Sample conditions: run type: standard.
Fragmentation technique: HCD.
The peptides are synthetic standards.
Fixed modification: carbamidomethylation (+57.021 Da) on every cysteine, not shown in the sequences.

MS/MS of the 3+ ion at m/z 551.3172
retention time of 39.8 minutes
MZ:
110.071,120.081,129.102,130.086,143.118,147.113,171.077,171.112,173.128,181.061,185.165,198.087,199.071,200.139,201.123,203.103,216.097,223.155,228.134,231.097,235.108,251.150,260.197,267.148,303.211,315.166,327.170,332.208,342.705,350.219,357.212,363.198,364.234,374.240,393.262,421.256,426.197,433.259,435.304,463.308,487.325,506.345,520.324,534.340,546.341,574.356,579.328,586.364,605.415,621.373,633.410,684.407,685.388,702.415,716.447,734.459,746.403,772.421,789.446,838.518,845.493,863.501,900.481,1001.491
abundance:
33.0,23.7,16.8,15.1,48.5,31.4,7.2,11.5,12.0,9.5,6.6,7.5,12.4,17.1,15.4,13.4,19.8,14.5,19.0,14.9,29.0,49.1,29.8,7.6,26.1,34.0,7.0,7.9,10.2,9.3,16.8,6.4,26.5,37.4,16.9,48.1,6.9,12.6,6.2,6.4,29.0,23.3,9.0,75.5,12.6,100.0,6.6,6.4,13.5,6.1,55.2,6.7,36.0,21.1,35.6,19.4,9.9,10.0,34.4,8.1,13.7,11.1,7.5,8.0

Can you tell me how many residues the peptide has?
15 residues.

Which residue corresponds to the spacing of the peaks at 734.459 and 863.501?
The observed gap, 129.042, agrees with the residue mass of glutamate (E), 129.043.

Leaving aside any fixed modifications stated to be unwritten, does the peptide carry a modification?
Negative.

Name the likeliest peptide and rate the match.
  GIIHLVTESQSLNIK | confident

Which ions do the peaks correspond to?
110.07 imm(H); 129.10 y1-H2O; 130.09 y1-NH3; 143.12 a2; 147.11 y1; 171.11 b2; 173.13 int VT-CO; 198.09 int SQ-H2O; 200.14 int LN-CO; 201.12 int VT; 203.10 int TE-CO; 216.10 int SQ; 223.16 int IH-CO; 228.13 int LN; 231.10 int TE; 251.15 int IH; 260.20 y2; 315.17 int SLN; 342.71 y6-H2O++; 350.22 int HLV; 357.21 y3-NH3; 364.23 int IIH; 374.24 y3; 393.26 a4; 421.26 b4; 487.33 y4; 506.35 a5; 534.34 b5; 574.36 y5; 605.42 a6; 633.41 b6; 684.41 y6-H2O; 685.39 y6-NH3; 702.42 y6; 716.45 b7-H2O; 734.46 b7; 772.42 y7-NH3; 789.45 y7; 845.49 b8-H2O; 863.50 b8; 900.48 y8-H2O

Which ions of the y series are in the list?
y1, y2, y3, y4, y5, y6 and y7.

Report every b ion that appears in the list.
b2, b4, b5, b6, b7 and b8.

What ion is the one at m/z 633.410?
mz=633.410; ion=b6; description=the first 6 residues (GIIHLV), charge 1+

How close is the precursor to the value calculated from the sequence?
That is an error of -0.4 ppm, since the calculated m/z is 551.3174.